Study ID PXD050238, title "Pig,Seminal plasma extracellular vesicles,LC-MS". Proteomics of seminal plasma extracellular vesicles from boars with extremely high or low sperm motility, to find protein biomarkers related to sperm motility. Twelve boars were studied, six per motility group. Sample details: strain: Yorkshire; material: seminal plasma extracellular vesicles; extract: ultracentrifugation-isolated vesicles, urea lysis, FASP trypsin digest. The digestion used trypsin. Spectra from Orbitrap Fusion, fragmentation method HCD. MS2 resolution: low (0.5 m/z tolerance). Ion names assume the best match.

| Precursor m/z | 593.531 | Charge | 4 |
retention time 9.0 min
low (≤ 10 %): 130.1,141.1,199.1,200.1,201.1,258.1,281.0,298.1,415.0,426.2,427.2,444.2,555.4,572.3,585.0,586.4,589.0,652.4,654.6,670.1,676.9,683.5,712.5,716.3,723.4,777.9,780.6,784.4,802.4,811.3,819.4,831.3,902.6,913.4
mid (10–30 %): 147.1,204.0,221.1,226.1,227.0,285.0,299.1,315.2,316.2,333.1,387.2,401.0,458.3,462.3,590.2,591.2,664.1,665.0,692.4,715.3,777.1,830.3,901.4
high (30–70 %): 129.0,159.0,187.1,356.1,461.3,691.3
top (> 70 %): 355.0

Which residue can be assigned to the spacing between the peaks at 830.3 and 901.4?
It works out to 71.1, which fits alanine (A) (residue mass 71.0).

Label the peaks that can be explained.
147.1 (y1 +K); 204.0 (y2 +G); 333.1 (y3 +E); 461.3 (y5 +GA); 590.2 (y6 +E); 691.3 (y7 +T); 819.4 (y8 +Q); 187.1 (b2 +DA); 316.2 (b3 +E); 387.2 (b4 +A); 458.3 (b5 +A); 586.4 (b6 +K); 715.3 (b7 +E); 830.3 (b8 +D); 901.4 (b9 +A); 664.1 (b13++); 712.5 (b14++ +P); 777.1 (b15++ +E); 315.2 (y3-H2O); 444.2 (y5-NH3); 572.3 (y6-H2O); 298.1 (b3-H2O); 159.0 (a2); 802.4 (y8-NH3 or a8); 462.3 (y5 M+1); 591.2 (y6 M+1); 692.4 (y7 M+1); 716.3 (b7 M+1); 831.3 (b8 M+1); 902.6 (b9 M+1)

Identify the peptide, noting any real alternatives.
DAEAAKEDAPKAEPEQTEGAEGK 0.99

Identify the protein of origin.
Brain abundant membrane attached signal protein 1 (BASP1, A0A8D0PSH7), residues 78 to 100.

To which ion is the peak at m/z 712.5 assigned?
m/z 712.5: b14++, the first 14 residues (DAEAAKEDAPKAEP), charge 2+.

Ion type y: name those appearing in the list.
y1, y2, y3, y5, y6, y7 and y8.